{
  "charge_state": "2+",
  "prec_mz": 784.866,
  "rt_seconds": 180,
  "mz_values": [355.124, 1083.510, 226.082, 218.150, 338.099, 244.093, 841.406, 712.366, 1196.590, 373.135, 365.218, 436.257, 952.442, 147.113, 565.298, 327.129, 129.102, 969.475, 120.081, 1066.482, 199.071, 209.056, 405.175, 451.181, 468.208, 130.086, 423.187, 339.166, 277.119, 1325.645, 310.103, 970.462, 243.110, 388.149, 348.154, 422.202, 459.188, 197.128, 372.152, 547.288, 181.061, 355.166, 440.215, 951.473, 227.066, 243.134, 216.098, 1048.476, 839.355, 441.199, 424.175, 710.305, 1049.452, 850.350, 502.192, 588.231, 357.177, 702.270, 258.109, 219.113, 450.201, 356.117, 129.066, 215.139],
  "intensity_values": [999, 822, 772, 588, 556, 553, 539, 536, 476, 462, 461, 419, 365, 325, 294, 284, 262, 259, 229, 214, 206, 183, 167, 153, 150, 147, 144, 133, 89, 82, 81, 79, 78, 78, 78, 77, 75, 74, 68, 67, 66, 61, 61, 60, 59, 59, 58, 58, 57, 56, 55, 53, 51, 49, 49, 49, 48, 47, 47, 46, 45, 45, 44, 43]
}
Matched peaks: 355.124 -> b3-H2O, 1083.510 -> y9, 226.082 -> b2-H2O, 218.150 -> y2, 244.093 -> b2, 841.406 -> y7, 712.366 -> y6, 1196.590 -> y10, 373.135 -> b3, 365.218 -> y3, 436.257 -> y4, 952.442 -> y8-NH3, 147.113 -> y1, 565.298 -> y5, 129.102 -> y1-H2O, 969.475 -> y8, 120.081 -> imm F, 1066.482 -> y9-NH3, 405.175 -> int QEF, 468.208 -> b4-H2O, 130.086 -> y1-NH3, 339.166 -> int NEL-H2O, 277.119 -> int EF, 1325.645 -> y11, 970.462 -> y8 iso1, 243.110 -> int NQ, 348.154 -> int FEA, 372.152 -> int NQE, 547.288 -> y5-H2O, 227.066 -> b2-NH3, 243.134 -> int EL, 216.098 -> a2, 839.355 -> b7-H2O, 710.305 -> b6-H2O, 357.177 -> int NEL, 258.109 -> int QE, 219.113 -> int AF, 215.139 -> int EL-CO
Match: ENELNQEFEAFAK 99%
Mods: none
Molecular formula: C69H101N17O25
Theoretical neutral mass: 1567.7155 Da
Bonds covered: 11 of 12
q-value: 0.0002
Observed mass: 1567.717 Da

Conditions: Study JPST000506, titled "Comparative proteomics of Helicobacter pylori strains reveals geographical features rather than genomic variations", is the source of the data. The sample: organism: Helicobacter pylori. Proteolysis: trypsin.